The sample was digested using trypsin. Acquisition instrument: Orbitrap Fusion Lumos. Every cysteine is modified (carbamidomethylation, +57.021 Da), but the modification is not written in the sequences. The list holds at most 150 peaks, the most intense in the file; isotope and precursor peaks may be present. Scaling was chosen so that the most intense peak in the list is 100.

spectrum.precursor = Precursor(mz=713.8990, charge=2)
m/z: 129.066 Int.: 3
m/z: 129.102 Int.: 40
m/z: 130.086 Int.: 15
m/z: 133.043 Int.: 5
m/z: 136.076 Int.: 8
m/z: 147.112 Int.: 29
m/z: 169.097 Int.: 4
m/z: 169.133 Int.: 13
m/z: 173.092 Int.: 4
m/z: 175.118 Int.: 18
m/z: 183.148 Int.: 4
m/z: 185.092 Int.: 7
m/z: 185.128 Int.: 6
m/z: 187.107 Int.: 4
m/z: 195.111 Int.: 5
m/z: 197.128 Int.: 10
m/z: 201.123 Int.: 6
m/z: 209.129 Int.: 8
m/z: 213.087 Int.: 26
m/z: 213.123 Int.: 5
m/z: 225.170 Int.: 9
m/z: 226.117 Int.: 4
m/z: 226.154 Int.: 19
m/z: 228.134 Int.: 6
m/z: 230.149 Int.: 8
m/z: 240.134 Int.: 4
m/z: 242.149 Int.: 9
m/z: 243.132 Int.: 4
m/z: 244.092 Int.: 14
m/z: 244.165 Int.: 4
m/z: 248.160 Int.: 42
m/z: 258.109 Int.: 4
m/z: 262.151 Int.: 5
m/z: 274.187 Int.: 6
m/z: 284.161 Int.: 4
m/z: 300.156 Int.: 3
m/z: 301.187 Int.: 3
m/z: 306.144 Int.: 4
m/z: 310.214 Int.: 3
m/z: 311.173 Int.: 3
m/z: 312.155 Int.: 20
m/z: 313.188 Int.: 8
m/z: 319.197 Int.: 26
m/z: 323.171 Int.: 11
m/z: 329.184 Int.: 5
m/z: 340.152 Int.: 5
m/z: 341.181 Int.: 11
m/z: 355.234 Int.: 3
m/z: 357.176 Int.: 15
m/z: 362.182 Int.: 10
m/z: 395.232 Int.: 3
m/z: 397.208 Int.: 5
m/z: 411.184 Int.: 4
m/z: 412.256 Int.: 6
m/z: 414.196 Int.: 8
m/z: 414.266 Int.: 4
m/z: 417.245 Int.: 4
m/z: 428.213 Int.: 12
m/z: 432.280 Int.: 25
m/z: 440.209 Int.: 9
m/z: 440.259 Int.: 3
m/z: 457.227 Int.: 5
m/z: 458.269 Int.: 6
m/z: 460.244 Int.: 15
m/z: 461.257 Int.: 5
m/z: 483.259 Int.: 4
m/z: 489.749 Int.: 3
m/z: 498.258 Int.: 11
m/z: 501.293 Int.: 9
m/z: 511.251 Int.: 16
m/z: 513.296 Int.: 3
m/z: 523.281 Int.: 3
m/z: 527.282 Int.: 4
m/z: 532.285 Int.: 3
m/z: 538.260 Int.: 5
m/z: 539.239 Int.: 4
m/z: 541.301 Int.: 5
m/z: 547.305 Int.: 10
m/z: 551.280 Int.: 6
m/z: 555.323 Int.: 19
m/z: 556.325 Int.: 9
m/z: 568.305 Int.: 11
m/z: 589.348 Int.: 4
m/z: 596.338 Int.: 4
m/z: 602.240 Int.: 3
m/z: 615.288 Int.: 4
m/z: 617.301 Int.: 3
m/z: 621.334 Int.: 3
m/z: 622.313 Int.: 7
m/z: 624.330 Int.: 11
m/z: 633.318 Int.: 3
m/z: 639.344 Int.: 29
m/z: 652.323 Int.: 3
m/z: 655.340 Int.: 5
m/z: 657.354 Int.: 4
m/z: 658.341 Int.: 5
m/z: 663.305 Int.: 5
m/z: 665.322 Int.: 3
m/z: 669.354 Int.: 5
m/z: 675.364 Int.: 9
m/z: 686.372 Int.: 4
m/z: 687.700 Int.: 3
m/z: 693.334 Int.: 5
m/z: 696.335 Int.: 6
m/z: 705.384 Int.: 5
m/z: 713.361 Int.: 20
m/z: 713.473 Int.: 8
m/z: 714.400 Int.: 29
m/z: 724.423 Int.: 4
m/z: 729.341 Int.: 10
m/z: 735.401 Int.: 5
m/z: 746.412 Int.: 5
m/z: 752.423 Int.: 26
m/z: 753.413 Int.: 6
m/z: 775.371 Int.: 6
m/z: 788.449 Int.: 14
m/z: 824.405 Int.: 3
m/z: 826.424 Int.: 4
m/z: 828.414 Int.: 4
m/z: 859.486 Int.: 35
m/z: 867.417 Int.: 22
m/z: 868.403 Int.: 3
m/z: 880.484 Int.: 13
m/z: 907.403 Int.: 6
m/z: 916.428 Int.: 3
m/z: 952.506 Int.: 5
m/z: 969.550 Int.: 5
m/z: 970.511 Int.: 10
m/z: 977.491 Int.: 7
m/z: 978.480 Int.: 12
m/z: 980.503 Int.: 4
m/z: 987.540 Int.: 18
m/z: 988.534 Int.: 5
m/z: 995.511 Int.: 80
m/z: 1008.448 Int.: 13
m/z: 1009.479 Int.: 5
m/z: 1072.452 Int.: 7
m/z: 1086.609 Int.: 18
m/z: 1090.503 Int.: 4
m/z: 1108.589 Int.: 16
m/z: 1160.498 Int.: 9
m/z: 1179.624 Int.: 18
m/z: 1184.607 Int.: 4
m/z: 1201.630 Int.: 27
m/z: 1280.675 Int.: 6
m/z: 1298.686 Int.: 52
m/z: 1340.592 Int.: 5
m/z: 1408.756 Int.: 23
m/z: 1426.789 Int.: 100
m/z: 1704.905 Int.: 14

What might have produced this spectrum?
KPDVQALQDIATK
Certainty: 99%

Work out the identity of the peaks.
129.102: y1-H2O | 130.086: y1-NH3 | 147.112: y1 | 173.092: int. AT | 185.092: int. PD-CO | 185.128: int. AL | 209.129: b2-NH3 | 213.087: int. PD | 226.154: b2 | 228.134: int. VQ | 230.149: y2-H2O | 242.149: int. LQ | 244.092: int. QD | 248.160: y2 | 300.156: int. DIA | 301.187: y3-H2O | 311.173: b6-H2O 2+ | 312.155: int. PDV | 313.188: a3 | 319.197: y3 | 323.171: b3-H2O | 329.184: y6-H2O 2+ | 341.181: b3 | 357.176: int. LQD | 412.256: int. VQAL | 414.196: int. DVQA | 414.266: y4-H2O | 428.213: int. ALQD | 432.280: y4 | 440.209: int. PDVQ | 489.749: b9-NH3 2+ | 498.258: b9 2+ | 511.251: int. PDVQA | 547.305: y5 | 551.280: b5-NH3 | 568.305: b5 | 621.334: b6-H2O | 622.313: b6-NH3 | 624.330: int. PDVQAL | 639.344: b6 | 657.354: y6-H2O | 658.341: y6-NH3 | 675.364: y6 | 705.384: p-NH3 2+ | 735.401: b7-NH3 | 752.423: b7 | 788.449: y7 | 859.486: y8 | 880.484: b8 | 970.511: y9-NH3 | 977.491: b9-H2O | 978.480: b9-NH3 | 987.540: y9 | 995.511: b9 | 1086.609: y10 | 1108.589: b10 | 1179.624: b11 | 1184.607: y11-NH3 | 1201.630: y11 | 1280.675: b12 | 1298.686: y12 | 1426.789: p

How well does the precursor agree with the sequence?
With a calculated m/z of 713.8986, the error comes to +0.5 ppm.